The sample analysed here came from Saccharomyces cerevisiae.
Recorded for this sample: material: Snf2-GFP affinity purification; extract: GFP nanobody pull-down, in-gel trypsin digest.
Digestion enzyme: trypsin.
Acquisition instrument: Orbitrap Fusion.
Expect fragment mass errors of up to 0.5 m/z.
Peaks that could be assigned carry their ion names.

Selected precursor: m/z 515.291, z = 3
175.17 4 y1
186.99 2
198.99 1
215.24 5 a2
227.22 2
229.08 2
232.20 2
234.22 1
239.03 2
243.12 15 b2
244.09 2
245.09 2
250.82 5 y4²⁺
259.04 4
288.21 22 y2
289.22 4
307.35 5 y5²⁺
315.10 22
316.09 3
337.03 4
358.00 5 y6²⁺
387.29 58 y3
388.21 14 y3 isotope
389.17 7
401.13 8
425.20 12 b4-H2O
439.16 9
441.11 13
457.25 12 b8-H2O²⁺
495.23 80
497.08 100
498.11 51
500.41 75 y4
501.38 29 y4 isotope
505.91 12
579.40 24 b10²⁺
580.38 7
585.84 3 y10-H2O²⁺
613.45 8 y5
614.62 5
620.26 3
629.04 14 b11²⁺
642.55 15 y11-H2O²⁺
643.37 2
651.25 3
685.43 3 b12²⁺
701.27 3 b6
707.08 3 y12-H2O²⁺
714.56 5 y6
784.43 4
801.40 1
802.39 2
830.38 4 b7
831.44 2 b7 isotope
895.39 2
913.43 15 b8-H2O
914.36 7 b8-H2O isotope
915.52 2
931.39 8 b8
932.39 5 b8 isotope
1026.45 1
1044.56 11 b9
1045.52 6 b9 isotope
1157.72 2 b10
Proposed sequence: IELSEEETLLVIR
P(correct): 0.99
PTMs: none
Calculated mass: 1542.8505 Da
Intensity explained: 52%
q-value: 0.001
Protein's organism: Saccharomyces cerevisiae
Stretches of unproven order: I1-E2, L3-E6